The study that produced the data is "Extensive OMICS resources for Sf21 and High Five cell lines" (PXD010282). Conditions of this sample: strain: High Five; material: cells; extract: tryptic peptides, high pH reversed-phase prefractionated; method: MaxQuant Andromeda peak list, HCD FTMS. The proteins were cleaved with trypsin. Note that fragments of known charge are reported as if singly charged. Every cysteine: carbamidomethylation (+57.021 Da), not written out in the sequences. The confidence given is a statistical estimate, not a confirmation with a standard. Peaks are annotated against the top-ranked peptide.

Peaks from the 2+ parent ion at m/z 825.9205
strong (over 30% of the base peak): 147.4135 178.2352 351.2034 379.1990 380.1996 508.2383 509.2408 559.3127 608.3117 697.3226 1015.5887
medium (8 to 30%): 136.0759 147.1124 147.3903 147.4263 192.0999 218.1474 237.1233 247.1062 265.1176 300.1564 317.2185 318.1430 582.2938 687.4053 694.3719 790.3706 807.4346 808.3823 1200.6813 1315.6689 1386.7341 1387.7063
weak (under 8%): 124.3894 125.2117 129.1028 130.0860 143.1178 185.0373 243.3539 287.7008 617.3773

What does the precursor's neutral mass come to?
1649.826 Da, from (m/z − 1.00728) × 2.

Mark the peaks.
y1 +K: 147.1124
y5: 559.3127
y6 +K: 687.4053
y9 +SIQ: 1015.5887
y11 +GQ: 1200.6813
y12 +D: 1315.6689
y13 +A: 1386.7341
b2 +YT: 265.1176
y1-H2O: 129.1028
y1-NH3: 130.0860
b2-H2O: 247.1062
b3-H2O: 318.1430
a2: 237.1233
immonium Y: 136.0759

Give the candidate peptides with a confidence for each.
YTADGQSIQKPDLSK
Probability correct: 99%
Alternative assignments: n/a